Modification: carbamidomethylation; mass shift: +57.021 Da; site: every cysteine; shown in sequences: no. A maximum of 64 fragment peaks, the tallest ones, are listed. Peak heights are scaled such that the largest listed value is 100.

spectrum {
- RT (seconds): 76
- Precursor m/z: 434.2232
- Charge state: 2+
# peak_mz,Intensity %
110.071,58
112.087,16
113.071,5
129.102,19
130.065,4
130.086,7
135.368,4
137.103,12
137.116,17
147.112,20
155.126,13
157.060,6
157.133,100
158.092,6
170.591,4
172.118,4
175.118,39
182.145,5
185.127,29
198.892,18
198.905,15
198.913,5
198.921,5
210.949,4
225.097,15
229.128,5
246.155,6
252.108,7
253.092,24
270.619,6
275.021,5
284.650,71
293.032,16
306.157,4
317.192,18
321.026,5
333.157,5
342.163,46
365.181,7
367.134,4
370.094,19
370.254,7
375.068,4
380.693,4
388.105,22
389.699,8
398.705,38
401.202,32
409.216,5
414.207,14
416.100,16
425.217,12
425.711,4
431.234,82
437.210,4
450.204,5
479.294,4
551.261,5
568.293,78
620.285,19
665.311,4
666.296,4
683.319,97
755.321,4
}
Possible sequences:
1. ALDHNAAR - firm, 99%
Elemental formula: C35H58N14O12 | Theoretical neutral mass: 866.4359 Da | Error: -4.6 ppm | Matched intensity: 69% | Species: Homo sapiens | Measured neutral mass: 866.432 Da | Stretches of unproven order: none
What each peak is:
175.118 → y1
246.155 → y2
317.192 → y3
431.234 → y4
568.293 → y5
284.650 → y5++
683.319 → y6
342.163 → y6++
398.705 → y7++
185.127 → b2
437.210 → b4
158.092 → y1-NH3
229.128 → y2-NH3
414.207 → y4-NH3
665.311 → y6-H2O
666.296 → y6-NH3
333.157 → y6-H2O++
389.699 → y7-H2O++
157.133 → a2
409.216 → a4
425.217 → precursor-H2O++
425.711 → precursor-NH3++
225.097 → internal DH-CO
252.108 → internal HN
253.092 → internal DH
367.134 → internal DHN
110.071 → H immonium
112.087 → R-NH3 immonium

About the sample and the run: Biological source: Homo sapiens. Experimental condition: strain: HEK293; material: cells; extract: total proteome; method: SILAC labelling; fraction: 10. enzyme=trypsin. Fragmentation by HCD.